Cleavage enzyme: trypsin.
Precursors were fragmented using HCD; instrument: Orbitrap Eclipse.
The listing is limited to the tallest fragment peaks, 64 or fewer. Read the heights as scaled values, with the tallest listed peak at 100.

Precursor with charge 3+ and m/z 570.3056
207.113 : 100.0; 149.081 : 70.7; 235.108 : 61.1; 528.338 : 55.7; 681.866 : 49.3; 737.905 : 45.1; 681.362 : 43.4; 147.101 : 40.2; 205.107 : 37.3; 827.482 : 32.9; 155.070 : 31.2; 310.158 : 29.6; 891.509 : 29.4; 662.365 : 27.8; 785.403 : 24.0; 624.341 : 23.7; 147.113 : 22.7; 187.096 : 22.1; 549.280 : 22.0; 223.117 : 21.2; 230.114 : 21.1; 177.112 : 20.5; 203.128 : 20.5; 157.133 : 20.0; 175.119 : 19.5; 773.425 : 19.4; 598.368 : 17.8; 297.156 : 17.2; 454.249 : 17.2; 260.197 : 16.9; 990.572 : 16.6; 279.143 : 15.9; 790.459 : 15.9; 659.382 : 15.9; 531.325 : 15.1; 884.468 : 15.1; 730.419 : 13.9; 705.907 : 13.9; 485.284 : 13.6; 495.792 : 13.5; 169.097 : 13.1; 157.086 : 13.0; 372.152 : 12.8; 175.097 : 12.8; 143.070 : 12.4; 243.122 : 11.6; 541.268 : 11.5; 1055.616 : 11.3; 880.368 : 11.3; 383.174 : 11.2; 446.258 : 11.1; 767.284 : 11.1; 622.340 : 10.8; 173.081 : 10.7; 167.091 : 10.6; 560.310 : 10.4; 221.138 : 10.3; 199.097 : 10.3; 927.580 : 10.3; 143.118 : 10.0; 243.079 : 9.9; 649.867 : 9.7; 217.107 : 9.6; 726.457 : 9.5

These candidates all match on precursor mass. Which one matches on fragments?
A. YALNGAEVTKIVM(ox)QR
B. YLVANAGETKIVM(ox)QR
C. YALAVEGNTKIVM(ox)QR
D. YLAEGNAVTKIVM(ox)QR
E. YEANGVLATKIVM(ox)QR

A, that is, YALNGAEVTKIVM(ox)QR.

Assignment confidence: 99%
Annotation:
207.113 a(2)
235.108 b(2)
681.866 y(12)(2+) M+1
737.905 y(13)(2+)
681.362 y(12)(2+)
891.509 y(7)
662.365 y(5)
624.341 y(11)(2+)
549.280 y(4)
175.119 y(1)
773.425 y(14)(2+)
598.368 y(5)-CH4SO
990.572 y(8)
790.459 y(6)
705.907 y(13)-CH4SO(2+)
485.284 y(4)-CH4SO
495.792 y(8)(2+)
372.152 int. NGAE
1055.616 y(9)-CH4SO
446.258 y(7)(2+)
560.310 y(9)(2+)
726.457 y(6)-CH4SO